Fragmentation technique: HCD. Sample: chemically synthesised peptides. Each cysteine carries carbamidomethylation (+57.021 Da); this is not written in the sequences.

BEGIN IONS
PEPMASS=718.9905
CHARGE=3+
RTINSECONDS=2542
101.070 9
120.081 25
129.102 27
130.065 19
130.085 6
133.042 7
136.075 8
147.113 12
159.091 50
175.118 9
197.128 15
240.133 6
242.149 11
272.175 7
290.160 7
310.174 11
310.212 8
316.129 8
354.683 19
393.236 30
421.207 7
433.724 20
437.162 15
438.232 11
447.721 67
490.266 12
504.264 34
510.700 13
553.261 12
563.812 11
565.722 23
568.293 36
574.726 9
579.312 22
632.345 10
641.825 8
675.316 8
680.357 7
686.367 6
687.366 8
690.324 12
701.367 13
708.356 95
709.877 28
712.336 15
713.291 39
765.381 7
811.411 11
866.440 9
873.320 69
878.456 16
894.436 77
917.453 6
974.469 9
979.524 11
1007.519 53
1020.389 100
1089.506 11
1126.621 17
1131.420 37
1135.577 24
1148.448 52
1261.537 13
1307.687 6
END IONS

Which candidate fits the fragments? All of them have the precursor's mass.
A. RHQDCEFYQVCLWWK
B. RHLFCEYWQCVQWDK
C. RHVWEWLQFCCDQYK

C
Number of matched b and y ions: 2 for A, 1 for B and 24 for C.

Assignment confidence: 0.99
Peak assignments:
ion	m/z
imm Q	101.070
imm F	120.081
y1-H2O	129.102
y1-NH3	130.085
imm C(cam)	133.042
imm Y	136.075
y1	147.113
imm W	159.091
int LQ	242.149
b4 2+	290.160
y2	310.174
int WE	316.129
b5 2+	354.683
b3	393.236
y3-NH3	421.207
y6 2+	437.162
y3	438.232
b6 2+	447.721
b7 2+	504.264
y7 2+	510.700
y4	553.261
y8-H2O 2+	565.722
b8 2+	568.293
y8 2+	574.726
b4	579.312
b9 2+	641.825
a5	680.357
b5	708.356
y5	713.291
a6	866.440
y6	873.320
b6	894.436
a7	979.524
b7	1007.519
y7	1020.389
y8-NH3	1131.420
b8	1135.577
y8	1148.448
y9	1261.537